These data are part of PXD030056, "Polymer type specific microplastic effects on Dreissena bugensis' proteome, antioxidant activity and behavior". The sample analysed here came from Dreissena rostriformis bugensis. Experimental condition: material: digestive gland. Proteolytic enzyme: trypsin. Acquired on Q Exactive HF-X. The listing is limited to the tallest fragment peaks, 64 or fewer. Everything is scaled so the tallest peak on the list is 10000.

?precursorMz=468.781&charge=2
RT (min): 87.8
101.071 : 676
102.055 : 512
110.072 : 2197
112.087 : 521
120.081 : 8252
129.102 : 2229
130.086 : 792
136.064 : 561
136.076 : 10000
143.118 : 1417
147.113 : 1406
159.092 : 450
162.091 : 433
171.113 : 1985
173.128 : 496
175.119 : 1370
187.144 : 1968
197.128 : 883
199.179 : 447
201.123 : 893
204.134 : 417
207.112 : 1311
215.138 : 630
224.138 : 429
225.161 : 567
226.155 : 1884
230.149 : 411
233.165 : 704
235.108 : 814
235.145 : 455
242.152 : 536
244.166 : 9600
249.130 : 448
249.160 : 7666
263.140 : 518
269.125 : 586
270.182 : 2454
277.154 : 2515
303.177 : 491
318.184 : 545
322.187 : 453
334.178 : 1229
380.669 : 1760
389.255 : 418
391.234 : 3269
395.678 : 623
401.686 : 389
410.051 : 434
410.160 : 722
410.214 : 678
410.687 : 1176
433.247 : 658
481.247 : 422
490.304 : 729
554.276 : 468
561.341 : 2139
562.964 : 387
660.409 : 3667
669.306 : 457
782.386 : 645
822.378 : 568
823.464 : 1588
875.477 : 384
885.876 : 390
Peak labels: 147.113 = y1 +K, 244.166 = y2 +P, 391.234 = y3 +F, 490.304 = y4 +V, 561.341 = y5 +A, 660.409 = y6 +V, 277.154 = b2 +LY, 129.102 = y1-H2O, 130.086 = y1-NH3, 226.155 = y2-H2O, 249.160 = a2, 143.118 = int. VA-CO, 171.113 = int. VA, 235.145 = int. YV-CO, 263.140 = int. YV, 270.182 = int. VAV, 318.184 = int. AVF, 334.178 = int. YVA, 433.247 = int. YVAV, 120.081 = F immonium, 136.076 = Y immonium
Top candidate: LYVAVFPK
Certainty: 99%
PTMs: none | Monoisotopic mass: 935.5480 Da | Share of listed intensity explained: 67% | Cleavages seen: 6 of 7 | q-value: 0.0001 | Source protein: TAR DNA-binding protein 43 (DPMN_124095, A0A9D4JTI7) | Position in protein: 72-79 | Order taken from the database: L1-Y2